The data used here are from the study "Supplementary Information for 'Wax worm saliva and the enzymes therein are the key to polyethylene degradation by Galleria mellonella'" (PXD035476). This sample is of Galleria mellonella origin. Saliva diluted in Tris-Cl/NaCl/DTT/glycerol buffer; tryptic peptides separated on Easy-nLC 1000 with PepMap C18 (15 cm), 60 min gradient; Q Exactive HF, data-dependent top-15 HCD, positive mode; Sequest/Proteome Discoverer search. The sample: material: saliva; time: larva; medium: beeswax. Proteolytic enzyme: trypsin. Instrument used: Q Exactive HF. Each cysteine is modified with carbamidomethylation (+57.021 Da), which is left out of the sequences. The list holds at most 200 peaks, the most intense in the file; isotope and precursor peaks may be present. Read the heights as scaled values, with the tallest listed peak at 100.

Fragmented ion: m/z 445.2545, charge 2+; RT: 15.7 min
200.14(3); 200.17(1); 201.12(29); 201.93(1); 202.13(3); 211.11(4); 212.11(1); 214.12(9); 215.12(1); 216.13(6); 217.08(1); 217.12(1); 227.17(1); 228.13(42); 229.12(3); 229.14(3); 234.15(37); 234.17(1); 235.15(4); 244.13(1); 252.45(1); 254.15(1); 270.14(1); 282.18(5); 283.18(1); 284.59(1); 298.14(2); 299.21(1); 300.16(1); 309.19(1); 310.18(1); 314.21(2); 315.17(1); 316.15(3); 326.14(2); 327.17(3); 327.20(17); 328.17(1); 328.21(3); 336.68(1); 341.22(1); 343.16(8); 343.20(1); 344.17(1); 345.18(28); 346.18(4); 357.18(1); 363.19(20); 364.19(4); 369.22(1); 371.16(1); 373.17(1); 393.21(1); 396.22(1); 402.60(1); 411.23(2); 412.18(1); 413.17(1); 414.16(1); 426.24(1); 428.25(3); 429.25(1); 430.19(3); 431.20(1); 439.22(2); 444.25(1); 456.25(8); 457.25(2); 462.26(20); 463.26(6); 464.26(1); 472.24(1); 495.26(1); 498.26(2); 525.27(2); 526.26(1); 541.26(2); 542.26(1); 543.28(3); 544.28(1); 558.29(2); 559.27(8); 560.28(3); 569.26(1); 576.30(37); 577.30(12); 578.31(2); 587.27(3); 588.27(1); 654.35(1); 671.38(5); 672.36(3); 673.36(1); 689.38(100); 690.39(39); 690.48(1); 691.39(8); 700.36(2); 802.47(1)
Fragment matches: 234.15 (y(2)), 363.19 (y(3)), 462.26 (y(4)), 576.30 (y(5)), 689.38 (y(6)), 802.47 (y(7)), 201.12 (b(2)), 314.21 (b(3)), 428.25 (b(4)), 216.13 (y(2)-H2O), 217.12 (y(2)-NH3), 345.18 (y(3)-H2O), 444.25 (y(4)-H2O), 558.29 (y(5)-H2O), 559.27 (y(5)-NH3), 671.38 (y(6)-H2O), 672.36 (y(6)-NH3), 336.68 (y(6)-NH3++), 411.23 (b(4)-NH3), 200.14 (internal-LN-CO), 211.11 (internal-VE-H2O), 214.12 (internal-NV), 217.08 (internal-ES), 227.17 (internal-IL), 228.13 (internal-LN), 229.12 (internal-VE), 298.14 (internal-VES-H2O), 316.15 (internal-VES), 327.20 (internal-LNV), 341.22 (internal-ILN), 343.16 (internal-NVE), 430.19 (internal-NVES), 456.25 (internal-LNVE), 202.13 (b(2) M+1), 212.11 (internal-VE-H2O M+1), 215.12 (internal-NV M+1), 229.14 (internal-LN M+1), 235.15 (y(2) M+1), 328.21 (internal-LNV M+1), 344.17 (internal-NVE M+1), 346.18 (y(3)-H2O M+1), 364.19 (y(3) M+1), 429.25 (b(4) M+1), 431.20 (internal-NVES M+1), 457.25 (internal-LNVE M+1), 463.26 (y(4) M+1), 464.26 (y(4) M+2), 560.28 (y(5)-NH3 M+1), 577.30 (y(5) M+1), 578.31 (y(5) M+2), 673.36 (y(6)-NH3 M+1), 690.39 (y(6) M+1), 691.39 (y(6) M+2)
Top hit: SILNVESK
Estimated confidence: 99%
Formula: C38H68N10O14
Mass error: +3.1 ppm
Intensity explained: 90%
Bond coverage: 6 of 7
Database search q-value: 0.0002
Source protein: Apolipophorin isoform X1 (LOC113521068, A0A6J1X726)
Species: Galleria mellonella
Measured neutral mass: 888.494 Da
Residues whose order the peaks leave open: S7-K8